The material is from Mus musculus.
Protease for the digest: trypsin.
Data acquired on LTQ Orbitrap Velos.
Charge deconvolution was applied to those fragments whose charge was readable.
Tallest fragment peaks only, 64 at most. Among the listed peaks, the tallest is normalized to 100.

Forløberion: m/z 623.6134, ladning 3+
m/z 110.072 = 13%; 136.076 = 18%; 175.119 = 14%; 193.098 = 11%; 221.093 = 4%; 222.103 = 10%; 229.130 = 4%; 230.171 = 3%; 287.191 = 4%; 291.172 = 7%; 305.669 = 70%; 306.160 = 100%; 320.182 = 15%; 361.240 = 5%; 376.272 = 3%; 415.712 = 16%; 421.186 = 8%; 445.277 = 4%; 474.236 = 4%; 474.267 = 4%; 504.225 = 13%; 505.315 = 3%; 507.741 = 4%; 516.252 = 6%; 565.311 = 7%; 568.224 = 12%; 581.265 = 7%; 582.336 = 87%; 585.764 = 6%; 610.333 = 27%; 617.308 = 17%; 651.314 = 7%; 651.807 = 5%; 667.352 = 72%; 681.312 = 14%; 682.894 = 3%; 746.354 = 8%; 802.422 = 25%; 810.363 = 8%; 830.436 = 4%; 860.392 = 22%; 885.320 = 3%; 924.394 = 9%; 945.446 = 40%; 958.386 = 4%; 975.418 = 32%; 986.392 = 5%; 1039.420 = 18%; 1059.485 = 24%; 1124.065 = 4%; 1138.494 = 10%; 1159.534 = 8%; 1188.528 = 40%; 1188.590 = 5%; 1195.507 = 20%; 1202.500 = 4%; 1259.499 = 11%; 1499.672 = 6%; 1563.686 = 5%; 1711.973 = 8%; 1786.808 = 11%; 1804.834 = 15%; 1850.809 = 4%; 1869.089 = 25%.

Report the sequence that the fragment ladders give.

Charge 3+ and m/z 623.6134 put the neutral mass of the precursor at 1867.818 Da.

Reading from the C-terminal end, the y series starts at water plus a proton (19.018):
y1 175.119: +156.101 = R
y2 306.160: +131.041 = M
y3 421.186: +115.026 = D
y4 568.224: +147.038 = M(+15.99)
y5 681.312: +113.088 = L/I
y7 924.394: +243.082 = possibly D + Q, or E + N, or G + W (order not shown)
y8 1039.420: +115.026 = D
y9 1202.500: +163.080 = Y
Mass difference, last y ion to MH+: 666.33 = an unassigned stretch

b series, read from the N-terminus, starting from a proton (1.007):
b1 287.191: +286.184 = G with the terminal +229.16
b3 610.333: +323.142 = possibly H + W (order not shown)
b4 667.352: +57.019 = G
b6 945.446: +278.094 = possibly D + Y, or F + M, or M + M(+15.99) (order not shown)
b7 1059.485: +114.039 = N
b8 1188.528: +129.043 = E
b ion 1563.686: +375.158 = an unassigned stretch
Remainder from the last b ion to MH+ minus water: 287.13 = possibly C(+71.04) + L/I, or M + R, or T + W (order not shown)

Result: [+229.1629]-G<323.142>GYDNELM[+15.9949]DMR, incomplete where a mass is shown. Mass does not tell L from I, so L stands for either.

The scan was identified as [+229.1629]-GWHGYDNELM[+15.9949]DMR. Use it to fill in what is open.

The gap of 323.142 is WH, calculated 323.138.
The peptide's calculated mass is 1867.818 Da.

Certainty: near certain
Ions assigned: 306.160 = y2; 582.336 = a3; 667.352 = b4; 305.669 = b3^2+; 945.446 = b6; 1188.528 = b8; 975.418 = y8-CH4SO; 610.333 = b3; 1059.485 = b7; 860.392 = y7-CH4SO; 1195.507 = y10-CH4SO; 136.076 = immonium Y; 1039.420 = y8; 617.308 = y5-CH4SO; 415.712 = b5^2+; 175.119 = y1; 681.312 = y5; 504.225 = y4-CH4SO; 110.072 = immonium H; 568.224 = y4; 193.098 = int(GY-CO); 1259.499 = y10; 1138.494 = y9-CH4SO; 924.394 = y7; 746.354 = y6-CH4SO; 421.186 = y3; 651.314 = b9^2+; 1499.672 = b11-CH4SO; 585.764 = b8-H2O^2+; 1563.686 = b11; 445.277 = a2; 1202.500 = y9; 287.191 = b1; 221.093 = int(GY); 230.171 = cleaved tag